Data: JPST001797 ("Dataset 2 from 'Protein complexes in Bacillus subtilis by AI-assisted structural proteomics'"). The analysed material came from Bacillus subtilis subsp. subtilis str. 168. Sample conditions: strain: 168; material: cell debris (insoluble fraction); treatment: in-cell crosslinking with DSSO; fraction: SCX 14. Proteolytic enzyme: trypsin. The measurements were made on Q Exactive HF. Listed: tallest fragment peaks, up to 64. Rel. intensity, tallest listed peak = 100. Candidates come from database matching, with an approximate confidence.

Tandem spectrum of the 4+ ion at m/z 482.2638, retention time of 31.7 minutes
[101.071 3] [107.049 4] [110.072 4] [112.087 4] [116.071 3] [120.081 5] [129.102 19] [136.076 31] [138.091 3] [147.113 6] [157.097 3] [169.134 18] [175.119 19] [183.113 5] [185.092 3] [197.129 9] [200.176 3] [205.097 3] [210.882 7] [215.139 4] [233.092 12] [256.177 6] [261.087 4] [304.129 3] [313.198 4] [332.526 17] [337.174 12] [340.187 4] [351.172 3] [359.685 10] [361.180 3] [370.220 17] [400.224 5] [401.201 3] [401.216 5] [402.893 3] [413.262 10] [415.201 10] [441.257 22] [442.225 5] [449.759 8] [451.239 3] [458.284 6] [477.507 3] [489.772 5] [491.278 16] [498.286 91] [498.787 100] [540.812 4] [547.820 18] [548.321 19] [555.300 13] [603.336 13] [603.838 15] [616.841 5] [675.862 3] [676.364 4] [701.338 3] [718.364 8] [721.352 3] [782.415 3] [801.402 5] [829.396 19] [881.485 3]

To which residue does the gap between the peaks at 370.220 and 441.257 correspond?
Gap: 71.037 | Match: alanine (A) | Residue mass: 71.037

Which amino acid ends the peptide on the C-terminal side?
Arginine (R).

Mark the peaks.
y1 +R at 175.119 | y3 +PE at 401.216 | y8^2 at 491.278 | y9^2 +V at 540.812 | b2 +RV at 256.177 | b3 +G at 313.198 | b4 +G at 370.220 | b5 +A at 441.257 | b6 +N at 555.300 | b7 +Y at 718.364 | b7^2 at 359.685 | b2-17^2 at 120.081 | b7-17 at 701.338 | b7-17^2 at 351.172 | b8-17 at 829.396 | b8-17^2 at 415.201 | b13-18^2 at 676.364 | a5 at 413.262 | Q immonium at 101.071 | R-17 immonium at 112.087 | Y immonium at 136.076

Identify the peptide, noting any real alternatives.
1. RVGGANYQVPVEVRPER (confident, 99%)

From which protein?
Small ribosomal subunit protein uS7 (rpsG, P21469), residues 79 to 95.

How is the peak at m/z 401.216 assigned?
m/z 401.216 is identified as y3, representing the last 3 residues (PER), charge 1+.